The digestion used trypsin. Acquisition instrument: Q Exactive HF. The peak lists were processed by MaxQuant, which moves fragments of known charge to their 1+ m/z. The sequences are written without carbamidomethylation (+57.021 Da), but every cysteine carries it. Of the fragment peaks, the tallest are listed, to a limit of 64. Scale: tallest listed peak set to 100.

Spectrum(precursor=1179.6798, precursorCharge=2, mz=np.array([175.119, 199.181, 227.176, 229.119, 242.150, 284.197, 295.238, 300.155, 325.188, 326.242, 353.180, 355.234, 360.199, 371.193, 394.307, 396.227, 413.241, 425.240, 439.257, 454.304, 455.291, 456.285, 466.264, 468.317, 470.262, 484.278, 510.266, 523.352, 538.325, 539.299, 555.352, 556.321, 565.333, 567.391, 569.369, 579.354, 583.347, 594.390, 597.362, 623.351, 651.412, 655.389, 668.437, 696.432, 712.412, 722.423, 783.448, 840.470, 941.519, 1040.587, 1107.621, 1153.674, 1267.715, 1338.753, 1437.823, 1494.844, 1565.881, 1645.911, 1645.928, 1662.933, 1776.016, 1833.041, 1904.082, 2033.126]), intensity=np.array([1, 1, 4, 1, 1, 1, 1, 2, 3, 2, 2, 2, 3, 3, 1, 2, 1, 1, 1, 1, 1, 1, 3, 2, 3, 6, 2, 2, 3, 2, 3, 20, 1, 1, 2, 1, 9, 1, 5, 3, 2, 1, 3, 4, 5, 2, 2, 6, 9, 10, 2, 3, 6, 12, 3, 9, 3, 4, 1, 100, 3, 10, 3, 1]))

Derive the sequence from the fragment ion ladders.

For the precursor at m/z 1179.6798 in charge state 2+, the neutral mass is 2357.345 Da.

In the y series, reading runs from the C-terminus and begins at water plus a proton (19.018):
y1 175.119: +156.101 = R
y3 360.199: +185.080 = a gap that could be A + N, or G + Q
y5 556.321: +196.122 = a gap that could be P + V
y6 655.389: +99.068 = V
y7 712.412: +57.023 = G
y8 783.448: +71.036 = A
y9 840.470: +57.022 = G
y10 941.519: +101.049 = T
y11 1040.587: +99.068 = V
y12 1153.674: +113.087 = L/I
y13 1267.715: +114.041 = N
y14 1338.753: +71.038 = A
y15 1437.823: +99.070 = V
y16 1494.844: +57.021 = G
y17 1565.881: +71.037 = A
y18 1662.933: +97.052 = P
y19 1776.016: +113.083 = L/I
y20 1833.041: +57.025 = G
y21 1904.082: +71.041 = A
y22 2033.126: +129.044 = E
What is left from the last y ion to MH+: 325.23 = residues left unassigned

The b-ion series, read from the N-terminus, with a start of 1.007 (one proton):
b2 227.176: +226.169 = perhaps L/I + L/I
b3 326.242: +99.066 = V
b4 455.291: +129.049 = E
b? 583.347: +128.056 = a gap that could be Q, or A + G
b? 696.432: +113.085 = L/I

Result: (226.169 Da)VEAGLPAGVANLVTGAGV(196.122 Da)(185.080 Da)R, incomplete where a mass is shown. L is written for L/I.

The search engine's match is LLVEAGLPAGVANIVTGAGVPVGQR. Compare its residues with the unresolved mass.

226.169: LL, 226.168 by calculation
196.122: PV, 196.121 by calculation
185.080: GQ, 185.080 by calculation
Peptide mass: 2357.343 Da (calculated).

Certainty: high
Explained peaks:
175.119 y1
199.181 a2
227.176 b2
229.119 int. VE
242.150 int. AGL
300.155 int. VEA
325.188 int. PAGV
326.242 b3
360.199 y3
371.193 int. EAGL
396.227 int. PAGVA
413.241 int. LVEA
455.291 b4
510.266 int. PAGVAN
539.299 y5-NH3
555.352 a6
556.321 y5
565.333 b6-H2O
583.347 b6
655.389 y6
668.437 a7
696.432 b7
712.412 y7
783.448 y8
840.470 y9
941.519 y10
1040.587 y11
1153.674 y12
1267.715 y13
1338.753 y14
1437.823 y15
1494.844 y16
1565.881 y17
1645.911 y18-NH3
1662.933 y18
1776.016 y19
1833.041 y20
1904.082 y21
2033.126 y22